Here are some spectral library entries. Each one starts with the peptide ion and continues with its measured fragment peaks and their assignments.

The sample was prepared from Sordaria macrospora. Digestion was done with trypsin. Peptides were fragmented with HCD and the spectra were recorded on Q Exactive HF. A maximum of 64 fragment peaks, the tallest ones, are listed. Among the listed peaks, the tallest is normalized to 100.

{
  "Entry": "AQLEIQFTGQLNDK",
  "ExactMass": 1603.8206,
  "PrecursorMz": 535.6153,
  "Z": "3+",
  "mz": [120.081,299.062,200.103,674.346,376.183,243.133,373.146,415.038,775.394,183.077,442.230,313.186,489.266,186.088,922.469,215.138,129.103,167.056,359.158,262.140,197.128,129.066,242.150,281.052,555.316,166.050,147.113,355.136,287.135,149.045,600.297,249.123,225.123,904.443,130.087,359.028,356.219,371.192,305.103,159.077,657.324,425.205,353.183,344.975,923.459,617.323,231.113,414.235,176.108,503.111,785.379,639.307,537.299,239.095,131.071,172.109,221.129,439.256,424.219,1046.187,931.120,131.118,299.169,236.671],
  "y": [100,100,70,61,43,39,33,31,30,30,27,26,25,23,21,20,19,17,16,15,15,14,14,13,13,12,12,12,12,12,11,7,7,7,6,6,6,6,6,6,6,5,5,5,5,5,4,4,4,4,4,4,4,4,4,4,4,3,3,3,3,3,3,3],
  "ion": ["immonium F","","b(2)","y(6)","y(3)","internal LE","","","y(7)","b(2)-NH3","b(4)","b(3)","y(4)","internal GQ","y(8)","internal LE-CO","y(1)-H2O","","y(3)-NH3","y(2)","","","internal QL","","b(5)","","y(1)","","internal TGQ","","y(5)-NH3","internal FT","internal LE-H2O","","y(1)-NH3","","internal LEI","internal QLE","","internal TG","y(6)-NH3","b(4)-NH3","internal QLE-H2O","","","y(5)","internal FT-H2O","a(4)","","","","","b(5)-H2O","","","a(2)","internal FT-CO","","b(4)-H2O","","","","internal GQL",""]
}
How sure: near certain

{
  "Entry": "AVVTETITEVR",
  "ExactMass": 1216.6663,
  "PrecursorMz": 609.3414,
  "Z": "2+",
  "mz": [143.118,948.506,171.113,718.411,355.071,847.449,1047.562,274.187,222.413,617.361,504.275,201.124,86.097,239.096,175.119,299.062,183.114,719.404,231.097,84.045,373.083,305.079,145.446,173.127,930.478,101.257,338.091,365.174],
  "y": [100,89,79,66,64,46,37,34,28,27,26,26,15,15,13,12,12,12,11,10,9,9,9,9,8,7,7,7],
  "ion": ["a(2)","y(8)","b(2)","y(6)","","y(7)","y(9)","y(2)","","y(5)","y(4)","internal VT","immonium L/I","","y(1)","","internal VT-H2O","","internal TE","immonium E-H2O","","","","internal VT-CO","y(8)-H2O","","",""]
}
How sure: near certain

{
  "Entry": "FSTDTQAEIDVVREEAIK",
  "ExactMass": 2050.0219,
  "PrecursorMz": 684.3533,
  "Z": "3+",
  "mz": [207.113,825.386,147.113,230.114,1058.581,1371.730,1171.640,379.208,235.108,217.081,203.067,162.092,231.061,260.196,826.403,1300.698,305.085,217.100,185.056,943.556,189.086,954.417,1316.606,1084.543,1345.135,369.141,1041.522,952.489,195.077,171.076,844.497,169.061,143.082,199.072,686.370,968.467,1372.768,1344.743,565.270,200.103,283.142,312.118,229.929,1042.500,745.424,1282.648,345.144,325.855,646.277,318.143],
  "y": [100,68,50,44,43,42,41,40,36,34,33,33,33,19,18,18,17,17,16,15,14,14,14,13,13,13,12,12,12,12,11,11,11,10,10,10,10,10,10,10,9,9,8,8,8,8,8,8,8,8],
  "ion": ["a(2)","","y(1)","","y(9)","y(12)","","","b(2)","","","","","y(2)","","y(11)","","b(2)-H2O","","y(8)","","","","","","","","y(17) 2+","","","y(7)","","","","y(12) 2+","","","","","","","","","","y(6)","","","","","b(3)-H2O"]
}
How sure: near certain

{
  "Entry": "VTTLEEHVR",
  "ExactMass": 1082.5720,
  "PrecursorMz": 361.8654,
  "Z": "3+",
  "mz": [187.145,669.333,86.097,540.292,130.087,782.413,147.113,175.122,215.139,173.129,411.247,128.107,84.082,274.187,203.103,185.092,110.072,84.045,157.097,101.072,129.102,175.106,201.124,783.405,651.318,305.083,224.178,400.226,79.764,118.320,338.774,716.073],
  "y": [100,66,46,42,40,36,32,30,28,24,24,21,19,19,16,16,9,8,8,8,7,7,6,6,5,5,5,4,4,4,4,4],
  "ion": ["internal TL-CO","y(5)","immonium L/I","y(4)","","y(6)","","y(1)","internal TL","a(2)","y(3)","","","y(2)","internal TT","internal TT-H2O","immonium H","immonium E-H2O","","","","","b(2)","","y(5)-H2O","","","","","","",""]
}
How sure: near certain